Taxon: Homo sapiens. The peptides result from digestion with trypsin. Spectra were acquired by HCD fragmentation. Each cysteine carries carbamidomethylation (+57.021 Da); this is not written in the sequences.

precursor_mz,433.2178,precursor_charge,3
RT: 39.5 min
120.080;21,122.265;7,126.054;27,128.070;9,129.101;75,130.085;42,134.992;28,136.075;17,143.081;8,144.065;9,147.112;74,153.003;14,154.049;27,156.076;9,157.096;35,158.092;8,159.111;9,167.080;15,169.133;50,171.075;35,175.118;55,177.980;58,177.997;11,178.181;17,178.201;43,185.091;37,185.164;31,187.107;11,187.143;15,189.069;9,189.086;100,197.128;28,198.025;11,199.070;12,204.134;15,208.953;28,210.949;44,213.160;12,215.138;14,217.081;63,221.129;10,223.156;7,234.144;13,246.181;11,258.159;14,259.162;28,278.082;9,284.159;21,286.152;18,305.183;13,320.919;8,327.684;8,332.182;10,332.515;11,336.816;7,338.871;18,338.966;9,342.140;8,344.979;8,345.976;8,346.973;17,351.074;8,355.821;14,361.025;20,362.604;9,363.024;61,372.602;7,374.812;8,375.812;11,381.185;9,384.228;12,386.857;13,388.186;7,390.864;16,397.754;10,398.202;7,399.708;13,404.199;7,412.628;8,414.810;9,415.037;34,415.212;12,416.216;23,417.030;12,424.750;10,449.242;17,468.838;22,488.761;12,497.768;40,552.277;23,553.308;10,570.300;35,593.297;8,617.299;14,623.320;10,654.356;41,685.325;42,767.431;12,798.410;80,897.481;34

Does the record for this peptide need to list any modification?
No reportable modification.

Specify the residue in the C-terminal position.
Lysine, K.

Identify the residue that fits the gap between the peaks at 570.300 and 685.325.
Taking the difference yields 115.025, in agreement with aspartate (D), residue mass 115.027.

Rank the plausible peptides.
* SESPVIDHQGTK (0.99)

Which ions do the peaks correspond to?
189.09: a2+
798.41: y7+
129.10: y1-H2O+
147.11: y1+
217.08: b2+
685.33: y6+
130.09: y1-NH3+
497.77: y9++
570.30: y5+
897.48: y8+
416.22: y4-NH3+
284.16: int SPV
449.24: y8++
399.71: y7++
305.18: y3+
488.76: y9-H2O++
199.07: b2-H2O+
332.52: y9+++ M+1
332.18: y9+++